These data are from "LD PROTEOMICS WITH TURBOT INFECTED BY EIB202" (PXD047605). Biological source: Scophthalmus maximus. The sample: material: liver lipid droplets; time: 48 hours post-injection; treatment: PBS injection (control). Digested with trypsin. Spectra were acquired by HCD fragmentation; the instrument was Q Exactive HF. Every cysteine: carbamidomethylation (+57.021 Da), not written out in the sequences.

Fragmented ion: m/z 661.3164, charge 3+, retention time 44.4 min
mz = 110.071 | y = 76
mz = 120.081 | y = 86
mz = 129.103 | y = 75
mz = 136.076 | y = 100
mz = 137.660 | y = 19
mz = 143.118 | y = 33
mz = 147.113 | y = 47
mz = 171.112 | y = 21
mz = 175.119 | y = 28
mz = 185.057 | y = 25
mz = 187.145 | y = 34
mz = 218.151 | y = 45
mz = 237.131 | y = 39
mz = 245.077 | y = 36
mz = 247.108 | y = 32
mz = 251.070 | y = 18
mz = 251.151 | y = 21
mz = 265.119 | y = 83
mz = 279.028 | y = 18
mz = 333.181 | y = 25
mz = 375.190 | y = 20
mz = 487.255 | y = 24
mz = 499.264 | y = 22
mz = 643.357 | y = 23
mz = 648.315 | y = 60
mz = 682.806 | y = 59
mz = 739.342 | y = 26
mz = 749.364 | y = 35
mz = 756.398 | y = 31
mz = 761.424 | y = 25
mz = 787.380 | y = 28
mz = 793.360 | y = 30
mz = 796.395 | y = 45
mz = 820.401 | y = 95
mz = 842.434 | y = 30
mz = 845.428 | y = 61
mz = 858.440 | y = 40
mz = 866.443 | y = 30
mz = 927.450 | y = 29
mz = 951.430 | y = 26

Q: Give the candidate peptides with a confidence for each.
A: EYVLLHEFSDTSEVDAK, secure, 99%

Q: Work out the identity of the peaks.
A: Y immonium (136.076), F immonium (120.081), a2 (265.119), H immonium (110.071), y1-18 (129.103), y15^2 (845.428), y6 (648.315), y12^2 (682.806), y1 (147.113), y2 (218.151), y7 (749.364), b7-18 (866.443), y14-17^2 (787.380), y13^2 (739.342), y9 (951.430), y3 (333.181), b4-18 (487.255), internal LH (251.151), y7^2 (375.190)

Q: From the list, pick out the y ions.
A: y1, y2, y3, y6, y7, y9, y12, y13 and y15.